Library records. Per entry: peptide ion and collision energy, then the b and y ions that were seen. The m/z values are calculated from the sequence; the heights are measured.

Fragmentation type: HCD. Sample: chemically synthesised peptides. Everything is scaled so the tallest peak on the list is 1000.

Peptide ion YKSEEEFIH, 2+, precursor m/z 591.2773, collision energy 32
156.077 | 1000 <y1>
269.161 | 260 <y2>
292.166 | 240 <b2>
379.198 | 70 <b3>
416.229 | 120 <y3>
508.240 | 10 <b4>
509.746 | 270 <y8(2+)>
545.272 | 70 <y4>
637.283 | 20 <b5>
674.314 | 100 <y5>
766.325 | 30 <b6>
803.357 | 90 <y6>
890.389 | 810 <y7>
913.394 | 60 <b7>
1018.484 | 40 <y8>
1026.478 | 50 <b8>

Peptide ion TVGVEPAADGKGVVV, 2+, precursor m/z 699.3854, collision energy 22
118.086 | 20 <y1>
201.123 | 260 <b2>
217.155 | 250 <y2>
258.145 | 170 <b3>
357.213 | 330 <b4>
456.761 | 170 <y10(2+)>
486.256 | 610 <b5>
521.282 | 90 <y11(2+)>
541.777 | 20 <b12(2+)>
558.361 | 50 <y6>
570.817 | 10 <y12(2+)>
583.309 | 10 <b6>
591.312 | 170 <b13(2+)>
599.327 | 180 <y13(2+)>
640.846 | 350 <b14(2+)>
648.862 | 30 <y14(2+)>
654.346 | 40 <b7>
673.388 | 60 <y7>
725.383 | 40 <b8>
744.425 | 60 <y8>
815.462 | 30 <y9>
840.410 | 30 <b9>
912.515 | 1000 <y10>
1041.557 | 360 <y11>
1140.626 | 20 <y12>
1181.616 | 170 <b13>
1197.647 | 200 <y13>

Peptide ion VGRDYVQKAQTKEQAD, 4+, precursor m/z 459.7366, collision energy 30
134.045 | 740 <y1>
205.082 | 170 <y2>
214.616 | 90 <b4(2+)>
296.148 | 60 <b5(2+)>
313.198 | 20 <b3>
345.682 | 60 <b6(2+)>
409.711 | 70 <b7(2+)>
428.225 | 140 <b4>
473.759 | 30 <b8(2+)>
501.935 | 70 <b13(3+)>
509.277 | 140 <b9(2+)>
509.762 | 110 <y9(2+)>
544.622 | 140 <b14(3+)>
560.616 | 40 <y14(3+)>
573.307 | 100 <b10(2+)>
573.791 | 240 <y10(2+)>
579.624 | 1000 <y15(3+)>
590.278 | 50 <y5>
591.289 | 660 <b5>
623.325 | 140 <y11(2+)>
623.831 | 250 <b11(2+)>
687.878 | 50 <b12(2+)>
690.357 | 290 <b6>
752.399 | 50 <b13(2+)>
816.429 | 30 <b14(2+)>
818.416 | 210 <b7>
890.421 | 120 <y8>
1018.516 | 30 <y9>

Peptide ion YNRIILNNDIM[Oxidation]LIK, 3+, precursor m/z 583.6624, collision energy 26
147.113 | 260 <y1>
260.197 | 100 <y2>
274.153 | 90 <b4(2+)>
278.114 | 30 <b2>
317.204 | 140 <y5(2+)>
330.695 | 190 <b5(2+)>
373.281 | 100 <y3>
374.717 | 20 <y6(2+)>
387.237 | 100 <b6(2+)>
431.739 | 60 <y7(2+)>
434.215 | 100 <b3>
444.259 | 120 <b7(2+)>
488.760 | 90 <y8(2+)>
501.280 | 70 <b8(2+)>
520.316 | 310 <y4>
545.302 | 110 <y9(2+)>
547.299 | 460 <b4>
558.793 | 160 <b9(2+)>
601.844 | 20 <y10(2+)>
615.336 | 10 <b10(2+)>
633.400 | 460 <y5>
660.383 | 1000 <b5>
688.853 | 110 <b11(2+)>
736.437 | 100 <y12(2+)>
745.395 | 50 <b12(2+)>
748.427 | 440 <y6>
773.467 | 520 <b6>
793.458 | 130 <y13(2+)>
801.937 | 40 <b13(2+)>
862.470 | 500 <y7>
887.510 | 230 <b7>
976.513 | 470 <y8>
1001.553 | 30 <b8>
1089.597 | 140 <y9>
1116.580 | 80 <b9>
1229.664 | 10 <b10>
1376.699 | 10 <b11>

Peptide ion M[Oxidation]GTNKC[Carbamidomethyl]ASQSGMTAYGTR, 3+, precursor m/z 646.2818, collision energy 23
175.119 | 70 <y1>
205.064 | 60 <b2>
333.188 | 280 <y3>
390.162 | 90 <b7(2+)>
433.678 | 80 <b8(2+)>
496.251 | 510 <y4>
497.708 | 410 <b9(2+)>
536.248 | 210 <y10(2+)>
541.224 | 530 <b10(2+)>
567.289 | 510 <y5>
569.734 | 340 <b11(2+)>
635.255 | 430 <b12(2+)>
668.336 | 1000 <y6>
685.779 | 240 <b13(2+)>
721.297 | 90 <b14(2+)>
779.317 | 200 <b7>
799.377 | 290 <y7>
856.398 | 710 <y8>
866.349 | 210 <b8>
895.401 | 70 <y17(2+)>
943.430 | 830 <y9>
994.408 | 70 <b9>

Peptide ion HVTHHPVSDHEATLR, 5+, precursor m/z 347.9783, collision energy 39
175.119 | 1000 <y1>
237.135 | 706 <b2>
288.203 | 471 <y2>
306.654 | 177 <b5(2+)>
338.182 | 235 <b3>
363.698 | 177 <y6(2+)>
389.251 | 294 <y3>
460.288 | 471 <y4>
475.241 | 353 <b4>
505.744 | 59 <b9(2+)>
589.330 | 294 <y5>
612.300 | 118 <b5>

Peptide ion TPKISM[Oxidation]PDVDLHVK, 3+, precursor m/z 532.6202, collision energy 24
147.113 | 125 <y1>
199.108 | 89 <b2>
246.181 | 107 <y2>
248.666 | 18 <y4(2+)>
306.179 | 125 <y5(2+)>
337.681 | 303 <b6(2+)>
355.713 | 107 <y6(2+)>
383.240 | 89 <y3>
440.287 | 36 <b4>
443.721 | 821 <b8(2+)>
461.753 | 1000 <y8(2+)>
493.255 | 161 <b9(2+)>
496.324 | 161 <y4>
535.271 | 36 <y9(2+)>
550.768 | 71 <b10(2+)>
611.351 | 625 <y5>
674.354 | 696 <b6>
675.840 | 125 <b12(2+)>
699.376 | 161 <y12(2+)>
710.420 | 732 <y6>
725.374 | 125 <b13(2+)>
747.903 | 161 <y13(2+)>
825.446 | 143 <y7>
886.434 | 161 <b8>
922.499 | 679 <y8>